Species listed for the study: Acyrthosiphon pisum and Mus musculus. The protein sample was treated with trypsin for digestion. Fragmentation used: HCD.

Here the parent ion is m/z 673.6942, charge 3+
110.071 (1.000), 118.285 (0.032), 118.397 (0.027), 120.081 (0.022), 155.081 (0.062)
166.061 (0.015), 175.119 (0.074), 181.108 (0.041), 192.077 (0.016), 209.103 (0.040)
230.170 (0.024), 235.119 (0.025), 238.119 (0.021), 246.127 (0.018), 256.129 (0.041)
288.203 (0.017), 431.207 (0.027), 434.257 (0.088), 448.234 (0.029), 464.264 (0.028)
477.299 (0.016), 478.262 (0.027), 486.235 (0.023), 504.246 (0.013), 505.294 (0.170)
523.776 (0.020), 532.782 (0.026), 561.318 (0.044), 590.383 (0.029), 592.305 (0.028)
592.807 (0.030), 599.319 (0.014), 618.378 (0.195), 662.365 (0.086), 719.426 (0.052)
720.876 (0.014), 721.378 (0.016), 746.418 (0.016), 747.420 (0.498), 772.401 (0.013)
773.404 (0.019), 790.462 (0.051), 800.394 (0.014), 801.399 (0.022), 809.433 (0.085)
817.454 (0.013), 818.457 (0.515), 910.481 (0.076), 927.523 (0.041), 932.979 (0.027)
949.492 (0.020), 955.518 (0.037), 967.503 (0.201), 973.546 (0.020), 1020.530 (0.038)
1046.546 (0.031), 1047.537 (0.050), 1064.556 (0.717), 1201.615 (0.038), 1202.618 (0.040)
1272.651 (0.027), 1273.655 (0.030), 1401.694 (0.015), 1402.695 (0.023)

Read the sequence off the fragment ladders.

Precursor neutral mass is 2018.061 Da (m/z 673.6942, charge state 3+).

Series: y; read from: C-terminus; start: water plus a proton (19.018):
y1 175.119: +156.101 = R
y2 288.203: +113.084 = L/I
y3 448.234: +160.031 = C(+57.02)
y4 561.318: +113.084 = L/I
y5 662.365: +101.047 = T
y6 809.433: +147.068 = F
y7 910.481: +101.048 = T
y8 967.503: +57.022 = G
y9 1064.556: +97.053 = P
y10 1201.615: +137.059 = H
y11 1272.651: +71.036 = A
y12 1401.694: +129.043 = E
From the end of the y ladder to the whole peptide (MH+): 617.37 = residues not identified by this step

Reading the b ions from the N-terminus, with a proton (1.007) as the start:
b1 434.257: +433.250 = E with the terminal +304.21
b2 505.294: +71.037 = A
b3 618.378: +113.084 = L/I
b4 747.420: +129.042 = E
b5 818.457: +71.037 = A
b6 955.518: +137.061 = H

The peptide assignment is (tmtpro)-EALEAHPGTFTLC(cam)IR, for which the calculated mass is 2018.058 Da. The mass differences alone cannot distinguish L from I.

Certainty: confident, 99%
Fragment ions:
110.071 imm(H)
120.081 imm(F)
155.081 internal PG
175.119 y1
181.108 internal AH-CO
209.103 internal AH
235.119 internal HP
238.119 internal PGT-H2O
256.129 internal PGT
288.203 y2
431.207 y3-NH3
434.257 b1
448.234 y3
477.299 a2
478.262 b6²⁺
504.246 internal PGTFT
505.294 b2
523.776 y9-H2O²⁺
532.782 y9²⁺
561.318 y4
590.383 a3
592.305 y10-H2O²⁺
592.807 y10-H2O²⁺ iso1
618.378 b3
662.365 y5
719.426 a4
720.876 b11-H2O²⁺
721.378 b11-H2O²⁺ iso1
747.420 b4
790.462 a5
809.433 y6
818.457 b5
910.481 y7
927.523 a6
949.492 y8-H2O
955.518 b6
967.503 y8
1046.546 y9-H2O
1047.537 y9-NH3
1064.556 y9
1201.615 y10
1202.618 y10 iso1
1272.651 y11
1273.655 y11 iso1
1401.694 y12
1402.695 y12 iso1